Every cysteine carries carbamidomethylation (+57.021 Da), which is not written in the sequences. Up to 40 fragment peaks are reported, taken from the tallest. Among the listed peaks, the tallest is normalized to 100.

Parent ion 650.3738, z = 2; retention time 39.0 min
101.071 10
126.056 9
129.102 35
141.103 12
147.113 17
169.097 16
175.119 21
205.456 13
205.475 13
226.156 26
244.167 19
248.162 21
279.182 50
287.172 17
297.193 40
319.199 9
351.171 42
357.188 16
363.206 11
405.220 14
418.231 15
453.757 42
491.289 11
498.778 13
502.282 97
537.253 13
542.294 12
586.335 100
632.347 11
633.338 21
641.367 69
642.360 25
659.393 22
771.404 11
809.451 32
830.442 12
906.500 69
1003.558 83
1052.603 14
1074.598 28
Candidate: KPAPPPAPPQATK
Estimated probability: 99%
Alternatives: none
Chemical formula: C60H98N16O16
Share of listed intensity explained: 75%
Protein: Zinc finger CCCH domain-containing protein 18 (ZC3H18, Q86VM9)
Position in protein: 639-651
Species: Homo sapiens
Fragment matches: 101.071 [Q immonium] | 129.102 [y1-H2O] | 141.103 [int(PA-CO)] | 147.113 [y1] | 169.097 [int(PA)] | 226.156 [b2] | 248.162 [y2] | 279.182 [b3-H2O] | 297.193 [b3] | 319.199 [y3] | 363.206 [int(PAPP)] | 453.757 [y9++] | 502.282 [y10++] | 586.335 [y12++] | 641.367 [y6] | 642.360 [b7-NH3] | 659.393 [b7] | 809.451 [y8] | 906.500 [y9] | 1003.558 [y10] | 1052.603 [b11] | 1074.598 [y11]

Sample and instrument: The origin of the sample is Homo sapiens. Digestion: trypsin. The fragmentation method was HCD, and the measurements were made on Q Exactive HF.